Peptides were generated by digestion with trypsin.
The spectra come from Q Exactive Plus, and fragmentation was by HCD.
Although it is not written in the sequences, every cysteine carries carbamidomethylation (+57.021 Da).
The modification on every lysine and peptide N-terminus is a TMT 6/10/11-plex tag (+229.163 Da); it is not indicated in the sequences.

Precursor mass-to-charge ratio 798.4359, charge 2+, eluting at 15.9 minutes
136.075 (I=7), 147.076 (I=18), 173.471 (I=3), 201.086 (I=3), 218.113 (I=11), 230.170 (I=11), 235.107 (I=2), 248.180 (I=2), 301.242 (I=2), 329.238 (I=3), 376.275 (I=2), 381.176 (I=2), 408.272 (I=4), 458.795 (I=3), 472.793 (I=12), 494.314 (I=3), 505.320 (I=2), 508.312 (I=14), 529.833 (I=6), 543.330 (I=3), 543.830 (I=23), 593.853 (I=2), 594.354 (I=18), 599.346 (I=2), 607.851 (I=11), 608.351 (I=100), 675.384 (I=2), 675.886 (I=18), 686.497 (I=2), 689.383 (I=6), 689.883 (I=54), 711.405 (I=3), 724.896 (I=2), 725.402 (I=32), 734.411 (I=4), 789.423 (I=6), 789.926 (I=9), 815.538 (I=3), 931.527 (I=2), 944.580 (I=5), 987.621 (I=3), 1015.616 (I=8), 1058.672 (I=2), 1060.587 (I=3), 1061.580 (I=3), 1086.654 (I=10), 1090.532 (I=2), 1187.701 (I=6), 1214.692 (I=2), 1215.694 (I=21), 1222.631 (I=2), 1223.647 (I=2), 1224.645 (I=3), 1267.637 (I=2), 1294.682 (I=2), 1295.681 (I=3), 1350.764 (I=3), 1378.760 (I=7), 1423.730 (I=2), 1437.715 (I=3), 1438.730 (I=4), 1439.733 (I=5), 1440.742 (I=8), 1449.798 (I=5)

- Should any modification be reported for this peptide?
  No modification to report.

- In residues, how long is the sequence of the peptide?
  Residue count: 10.

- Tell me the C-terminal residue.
  Glutamine (Q).

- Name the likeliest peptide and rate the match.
  VKEEAAEYAQ
Confidence: 99%

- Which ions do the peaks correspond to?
  imm. Y	136.08
y(1)	147.08
y(2)-NH3	201.09
y(2)	218.11
tag ion	230.17
int(YA)	235.11
a(1)	301.24
b(1)	329.24
y(3)	381.18
b(5) 2+	508.31
b(6) 2+	543.83
b(7)-H2O 2+	599.35
b(7) 2+	608.35
b(2)	686.50
b(8) 2+	689.88
b(9) 2+	725.40
prec-H2O 2+	789.42
prec-NH3 2+	789.93
b(3)	815.54
b(4)	944.58
a(5)	987.62
b(5)	1015.62
b(6)	1086.65
a(7)	1187.70
b(7)	1215.69
y(9)	1267.64
a(8)	1350.76
b(8)	1378.76
b(9)	1449.80

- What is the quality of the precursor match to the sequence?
  Expected m/z 798.4377; deviation -2.2 ppm.